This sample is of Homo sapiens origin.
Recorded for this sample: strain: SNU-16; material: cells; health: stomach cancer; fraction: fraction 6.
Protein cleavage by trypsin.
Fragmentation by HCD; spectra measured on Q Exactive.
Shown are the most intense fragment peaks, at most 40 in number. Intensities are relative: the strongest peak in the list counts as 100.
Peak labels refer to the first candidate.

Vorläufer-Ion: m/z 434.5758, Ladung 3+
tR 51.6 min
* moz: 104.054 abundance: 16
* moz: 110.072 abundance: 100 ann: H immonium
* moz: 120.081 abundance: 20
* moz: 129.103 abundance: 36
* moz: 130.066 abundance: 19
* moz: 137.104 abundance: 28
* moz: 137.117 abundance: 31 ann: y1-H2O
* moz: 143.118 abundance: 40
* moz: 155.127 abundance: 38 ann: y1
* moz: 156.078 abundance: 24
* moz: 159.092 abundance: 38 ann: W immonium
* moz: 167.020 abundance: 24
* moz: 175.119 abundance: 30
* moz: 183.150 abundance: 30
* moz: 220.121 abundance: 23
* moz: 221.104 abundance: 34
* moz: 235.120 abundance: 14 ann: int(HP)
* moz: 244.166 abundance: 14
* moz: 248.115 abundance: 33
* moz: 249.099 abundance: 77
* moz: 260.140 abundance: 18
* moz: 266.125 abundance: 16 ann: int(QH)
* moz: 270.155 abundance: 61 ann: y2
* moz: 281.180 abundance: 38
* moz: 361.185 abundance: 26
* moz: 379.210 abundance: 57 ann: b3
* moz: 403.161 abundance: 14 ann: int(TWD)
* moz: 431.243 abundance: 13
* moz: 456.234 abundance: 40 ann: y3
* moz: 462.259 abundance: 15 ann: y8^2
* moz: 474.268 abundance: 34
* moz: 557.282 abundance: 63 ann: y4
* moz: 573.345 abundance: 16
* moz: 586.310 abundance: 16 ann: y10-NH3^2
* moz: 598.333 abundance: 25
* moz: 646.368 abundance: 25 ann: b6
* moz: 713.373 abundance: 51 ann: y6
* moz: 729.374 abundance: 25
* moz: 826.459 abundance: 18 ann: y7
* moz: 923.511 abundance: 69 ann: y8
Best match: LQHPLGVTWDK[Label:13C(6)15N(2)]
Match confidence: very high
Competing matches: none
PTMs: a heavy SILAC label on K11
Formula: C54[13C]6H92N14[15N]2O16
Precursor mass error: +2.8 ppm
Explained intensity: 51%
Bond coverage: 8 of 10
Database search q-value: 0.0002
From protein: NHL repeat-containing protein 2 (NHLRC2, Q8NBF2)
Taxon: Homo sapiens
Observed mass: 1300.706 Da
Order not fixed by the main ion series: L1-H3